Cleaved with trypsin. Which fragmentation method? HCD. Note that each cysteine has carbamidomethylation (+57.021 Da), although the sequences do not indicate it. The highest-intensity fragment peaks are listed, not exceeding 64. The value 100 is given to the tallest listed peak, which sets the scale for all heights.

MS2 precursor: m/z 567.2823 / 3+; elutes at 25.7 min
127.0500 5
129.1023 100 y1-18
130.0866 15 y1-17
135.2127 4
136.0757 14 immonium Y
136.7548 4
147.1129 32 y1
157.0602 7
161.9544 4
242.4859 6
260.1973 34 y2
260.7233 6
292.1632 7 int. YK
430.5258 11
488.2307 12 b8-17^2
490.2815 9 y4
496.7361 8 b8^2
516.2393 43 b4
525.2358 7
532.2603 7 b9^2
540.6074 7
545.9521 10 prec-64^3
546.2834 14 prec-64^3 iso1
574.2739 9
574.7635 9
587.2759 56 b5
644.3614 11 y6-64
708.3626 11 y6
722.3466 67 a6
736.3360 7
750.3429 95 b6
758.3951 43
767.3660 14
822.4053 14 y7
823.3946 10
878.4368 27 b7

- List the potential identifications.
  {"RTEEAYKNAM(ox)TELK": "99%"}

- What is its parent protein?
  Ceramide transfer protein (CERT1, Q9Y5P4), residues 286 to 299.